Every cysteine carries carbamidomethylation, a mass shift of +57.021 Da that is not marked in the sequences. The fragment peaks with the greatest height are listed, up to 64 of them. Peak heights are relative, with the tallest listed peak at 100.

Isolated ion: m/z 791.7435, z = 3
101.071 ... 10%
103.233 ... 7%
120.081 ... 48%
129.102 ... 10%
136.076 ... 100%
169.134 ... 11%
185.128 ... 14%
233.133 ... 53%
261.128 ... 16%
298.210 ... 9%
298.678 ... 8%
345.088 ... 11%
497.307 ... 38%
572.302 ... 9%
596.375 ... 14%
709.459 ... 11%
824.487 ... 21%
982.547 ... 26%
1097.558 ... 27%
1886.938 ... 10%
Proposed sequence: M[Oxidation]LPTIIADNAGYDSADLVAQLR[Label:13C(6)15N(4)] (90%)
Theoretical neutral mass: 2372.1921 Da
Precursor error: +7.0 ppm
Share of listed intensity explained: 71%
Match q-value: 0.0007
From protein: T-complex protein 1 subunit beta (CCT2, P78371)
Location: 445-466
Residues the ladder does not order: M1-L2, P3-I5, I6-D13, S14-A15, A19-Q20
Explained peaks:
* 185.128 = y1
* 298.210 = y2
* 497.307 = y4
* 596.375 = y5
* 709.459 = y6
* 824.487 = y7
* 982.547 = y9
* 261.128 = b2
* 572.302 = b5
* 233.133 = a2
* 101.071 = Imm-Q
* 136.076 = Imm-Y

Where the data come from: The digestion used trypsin. Fragment spectra were generated by HCD and measured on Q Exactive.